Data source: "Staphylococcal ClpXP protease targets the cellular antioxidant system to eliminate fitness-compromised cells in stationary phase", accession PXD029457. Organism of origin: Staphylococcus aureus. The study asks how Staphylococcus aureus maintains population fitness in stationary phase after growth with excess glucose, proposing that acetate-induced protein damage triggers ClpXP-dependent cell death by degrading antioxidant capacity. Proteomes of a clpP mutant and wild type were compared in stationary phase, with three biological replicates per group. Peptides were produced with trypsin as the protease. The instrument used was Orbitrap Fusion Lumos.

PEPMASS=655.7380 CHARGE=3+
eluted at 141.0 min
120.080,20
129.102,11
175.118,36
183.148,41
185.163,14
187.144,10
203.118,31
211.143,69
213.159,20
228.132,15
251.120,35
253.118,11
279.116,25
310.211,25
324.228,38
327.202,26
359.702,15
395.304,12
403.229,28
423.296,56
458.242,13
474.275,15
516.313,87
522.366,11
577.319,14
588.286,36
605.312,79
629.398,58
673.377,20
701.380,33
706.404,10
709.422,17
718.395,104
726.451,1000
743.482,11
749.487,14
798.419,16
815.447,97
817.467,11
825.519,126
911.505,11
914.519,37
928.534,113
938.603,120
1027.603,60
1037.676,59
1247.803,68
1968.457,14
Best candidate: FMINVLPIVLVPLIVER (confidence 99%)
Precursor mass error: +1.3 ppm
Intensity explained: 91%
Bonds covered: 12 of 16
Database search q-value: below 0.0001
Observed mass: 1964.192 Da
Identified fragments: 726.451 y6, 825.519 y7, 938.603 y8, 928.534 b8, 718.395 b6, 815.447 b7, 516.313 y4, 605.312 b5, 211.143 internal-LP, 1247.803 y11, 1027.603 b9, 1037.676 y9, 629.398 y5, 423.296 internal-VLPI, 183.148 internal-LP-CO, 324.228 internal-LPI, 588.286 b5-NH3, 175.118 y1, 251.120 a2, 403.229 y3, 327.202 internal-INV, 310.211 internal-VLP, 279.116 b2, 120.080 imm. F, 213.159 internal-VL, 709.422 y6-NH3, 798.419 b7-NH3, 228.132 internal-IN, 185.163 internal-VL-CO, 577.319 a5, 458.242 internal-MINV, 522.366 internal-PIVLV, 911.505 b8-NH3